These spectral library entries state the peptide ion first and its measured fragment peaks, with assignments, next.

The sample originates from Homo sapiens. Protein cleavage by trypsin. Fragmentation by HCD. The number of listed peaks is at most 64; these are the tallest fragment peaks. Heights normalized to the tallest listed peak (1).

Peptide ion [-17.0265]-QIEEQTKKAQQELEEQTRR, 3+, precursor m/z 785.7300
101.072, 0.239 immonium Q
102.056, 0.475 immonium E
110.072, 0.590
112.088, 0.107 immonium R-NH3
115.087, 0.107
120.081, 0.323
129.066, 0.245
129.102, 1.000
130.086, 0.119
136.076, 0.454
143.118, 0.106
147.113, 0.150
173.128, 0.089
175.119, 0.727 y1
185.092, 0.100
185.165, 0.087
187.144, 0.097
195.075, 0.085
197.129, 0.532 a2
201.087, 0.109
201.123, 0.084
212.103, 0.161
213.087, 0.125
225.123, 0.247 b2
230.150, 0.109 int(TK)
240.098, 0.184 int(EQ-H2O)
241.081, 0.281 int(EE-H2O)
256.165, 0.105
258.109, 0.110 int(EQ)
259.092, 0.260 int(EE)
272.172, 0.100
327.203, 0.145
345.187, 0.095 y5²⁺
354.166, 0.229 b3
369.140, 0.106
389.236, 0.115
398.240, 0.255
411.186, 0.095
466.250, 0.150 y7²⁺
483.209, 0.108 b4
619.330, 0.183
662.014, 0.098
668.016, 0.088 y16³⁺
672.344, 0.100 y5-NH3
694.351, 0.606 y11²⁺
699.346, 0.096
749.875, 0.085
750.387, 0.095
758.397, 0.645 y12²⁺
774.397, 0.121
779.728, 0.183 parent-H2O³⁺
801.372, 0.087
814.441, 0.084
822.443, 0.332 y13²⁺
830.403, 0.088
864.461, 0.131 y14-NH3²⁺
872.970, 0.534 y14²⁺
914.468, 0.090 y7-NH3
928.493, 0.154 y15-NH3²⁺
937.000, 0.148 y15²⁺
956.554, 0.150
1001.517, 0.114 y16²⁺
1022.473, 0.099
1057.544, 0.092
ID confidence: 0.90

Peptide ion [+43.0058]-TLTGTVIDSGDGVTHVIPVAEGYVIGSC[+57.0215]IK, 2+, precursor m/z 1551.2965
110.071, 0.215 immonium H
129.102, 0.118 y1-H2O
133.043, 0.179 immonium C(cam)
136.075, 0.125 immonium Y
147.113, 0.093 y1
166.786, 0.093
187.144, 0.104 int(LT-CO)
215.138, 0.125 int(LT)
240.134, 0.527 b2-H2O
242.114, 0.183
246.127, 0.193
258.144, 0.108 b2
260.197, 0.205 y2
268.166, 0.102 int(PVA)
287.081, 0.201 int(GSC[+57.0215]-H2O)
305.092, 0.189 int(GSC[+57.0215])
327.166, 0.140
331.199, 0.099 a3
338.182, 0.264 int(VTH)
341.182, 0.185 b3-H2O
355.198, 0.193
359.193, 0.424 b3
395.203, 0.103 int(GVTH)
397.208, 0.211 int(PVAE)
398.204, 0.334 b4-H2O
416.213, 0.145 b4
418.176, 0.121 int(IGSC[+57.0215])
420.227, 0.358 y3
429.087, 0.096
454.228, 0.090 int(PVAEG)
456.245, 0.101
466.277, 0.084
471.255, 0.128
473.234, 0.100
482.225, 0.129
494.273, 0.269
499.252, 0.678 b5-H2O
503.266, 0.090
507.259, 0.257 y4
517.264, 0.219 b5
564.282, 1.000 y5
581.294, 0.107
589.297, 0.196
598.320, 0.566 b6-H2O
617.293, 0.249 int(PVAEGY)
654.284, 0.086
677.366, 0.892 y6
716.364, 0.332
753.362, 0.110
776.434, 0.282 y7
829.446, 0.225
866.437, 0.178
868.377, 0.120
939.497, 0.147 y8
981.464, 0.315
996.520, 0.272 y9
1094.543, 0.135
1125.563, 0.139 y10
1130.558, 0.120
1196.596, 0.267 y11
1223.633, 0.084
1392.720, 0.644 y13
1454.696, 0.088
1505.793, 0.130 y14
ID confidence: 0.99